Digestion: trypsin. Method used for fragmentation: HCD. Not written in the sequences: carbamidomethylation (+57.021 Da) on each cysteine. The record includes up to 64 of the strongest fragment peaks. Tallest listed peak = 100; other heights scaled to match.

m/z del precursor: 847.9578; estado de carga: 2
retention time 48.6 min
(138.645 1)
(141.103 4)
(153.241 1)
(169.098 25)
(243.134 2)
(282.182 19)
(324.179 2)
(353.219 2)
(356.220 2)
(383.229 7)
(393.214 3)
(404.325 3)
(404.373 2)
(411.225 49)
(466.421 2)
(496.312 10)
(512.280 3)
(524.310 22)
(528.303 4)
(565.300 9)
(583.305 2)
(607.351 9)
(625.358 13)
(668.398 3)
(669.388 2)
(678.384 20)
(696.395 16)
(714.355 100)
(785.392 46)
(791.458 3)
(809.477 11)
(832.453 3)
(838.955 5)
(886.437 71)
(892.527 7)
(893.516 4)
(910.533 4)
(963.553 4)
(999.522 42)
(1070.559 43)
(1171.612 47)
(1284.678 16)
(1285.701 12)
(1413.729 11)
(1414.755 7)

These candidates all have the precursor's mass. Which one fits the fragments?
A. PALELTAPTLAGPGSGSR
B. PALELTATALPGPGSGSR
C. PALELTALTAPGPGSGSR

C.

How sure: 0.99
Peak assignments:
a2: 141.103
b2: 169.098
internal-LE: 243.134
b3: 282.182
internal-LEL: 356.220
a4: 383.229
b4-18: 393.214
b4: 411.225
a5: 496.312
b5: 524.310
b6-18: 607.351
b6: 625.358
a7: 668.398
b7-18: 678.384
b7: 696.395
y8: 714.355
y9: 785.392
b8: 809.477
parent-18^2: 838.955
y10: 886.437
b9: 910.533
b10-18: 963.553
y11: 999.522
y12: 1070.559
y13: 1171.612
y15: 1413.729